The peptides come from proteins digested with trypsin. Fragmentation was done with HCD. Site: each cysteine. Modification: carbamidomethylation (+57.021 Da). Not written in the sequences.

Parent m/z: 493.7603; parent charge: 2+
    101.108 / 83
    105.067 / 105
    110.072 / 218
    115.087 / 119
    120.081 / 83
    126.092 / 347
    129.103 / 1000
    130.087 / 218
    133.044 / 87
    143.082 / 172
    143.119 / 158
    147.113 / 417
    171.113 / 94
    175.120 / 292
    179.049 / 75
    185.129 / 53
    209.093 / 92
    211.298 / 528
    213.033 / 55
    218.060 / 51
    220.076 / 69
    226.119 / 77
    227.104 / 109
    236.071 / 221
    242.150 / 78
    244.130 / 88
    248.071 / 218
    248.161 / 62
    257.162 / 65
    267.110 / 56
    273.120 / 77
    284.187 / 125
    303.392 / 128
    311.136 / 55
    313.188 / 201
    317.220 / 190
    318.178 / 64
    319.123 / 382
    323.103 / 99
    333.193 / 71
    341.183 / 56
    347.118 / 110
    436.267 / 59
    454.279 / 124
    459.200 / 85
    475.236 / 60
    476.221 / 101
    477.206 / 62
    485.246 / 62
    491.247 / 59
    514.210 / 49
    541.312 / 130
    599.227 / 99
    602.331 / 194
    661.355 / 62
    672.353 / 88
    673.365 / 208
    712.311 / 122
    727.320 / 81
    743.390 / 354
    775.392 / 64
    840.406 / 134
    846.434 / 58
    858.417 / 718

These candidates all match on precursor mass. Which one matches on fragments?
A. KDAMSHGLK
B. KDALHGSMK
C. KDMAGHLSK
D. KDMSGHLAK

Select A (KDAMSHGLK). Counting the matched b and y ions gives 10 for A, 6 for B, 6 for C and 5 for D.

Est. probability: 99%
Interpreted peaks: 147.113 is y1 +K; 317.220 is y3 +GL; 454.279 is y4 +H; 541.312 is y5 +S; 672.353 is y6 +M; 743.390 is y7 +A; 858.417 is y8 +D; 244.130 is b2 +KD; 727.320 is b7; 840.406 is b8 +L; 129.103 is y1-H2O; 130.087 is y1-NH3; 436.267 is y4-H2O; 226.119 is b2-H2O; 227.104 is b2-NH3; 101.108 is a1; 485.246 is prec-NH3++; 110.072 is imm. H